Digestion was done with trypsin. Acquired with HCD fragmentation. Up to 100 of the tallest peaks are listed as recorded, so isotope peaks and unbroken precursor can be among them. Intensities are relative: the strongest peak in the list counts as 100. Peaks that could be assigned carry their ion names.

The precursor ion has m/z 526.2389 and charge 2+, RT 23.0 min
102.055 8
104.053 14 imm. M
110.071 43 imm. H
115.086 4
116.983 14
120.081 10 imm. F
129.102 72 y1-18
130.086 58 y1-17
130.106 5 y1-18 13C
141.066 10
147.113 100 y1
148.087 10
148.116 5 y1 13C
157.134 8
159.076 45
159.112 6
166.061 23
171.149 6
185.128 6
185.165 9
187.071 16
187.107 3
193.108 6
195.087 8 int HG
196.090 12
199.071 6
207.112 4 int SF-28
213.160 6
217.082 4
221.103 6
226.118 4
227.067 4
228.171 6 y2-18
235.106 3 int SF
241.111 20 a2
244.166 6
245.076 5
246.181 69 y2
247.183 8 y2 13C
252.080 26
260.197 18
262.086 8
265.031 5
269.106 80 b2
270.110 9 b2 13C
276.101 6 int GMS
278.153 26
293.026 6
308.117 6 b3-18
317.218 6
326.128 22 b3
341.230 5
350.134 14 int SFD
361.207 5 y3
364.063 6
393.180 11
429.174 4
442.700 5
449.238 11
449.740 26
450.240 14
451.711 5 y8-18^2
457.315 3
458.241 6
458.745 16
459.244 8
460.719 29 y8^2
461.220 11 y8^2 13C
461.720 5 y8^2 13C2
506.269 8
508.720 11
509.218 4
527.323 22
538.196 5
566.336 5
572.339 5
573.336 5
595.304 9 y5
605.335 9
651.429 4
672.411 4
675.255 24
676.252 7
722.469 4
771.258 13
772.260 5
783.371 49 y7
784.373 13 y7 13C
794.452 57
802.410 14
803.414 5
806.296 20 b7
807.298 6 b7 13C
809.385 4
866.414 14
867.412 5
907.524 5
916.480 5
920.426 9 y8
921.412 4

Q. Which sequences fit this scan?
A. MHGMSFDVK
Assignment confidence: almost certain

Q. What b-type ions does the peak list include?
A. b2, b3 and b7.

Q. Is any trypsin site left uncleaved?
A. No missed cleavages.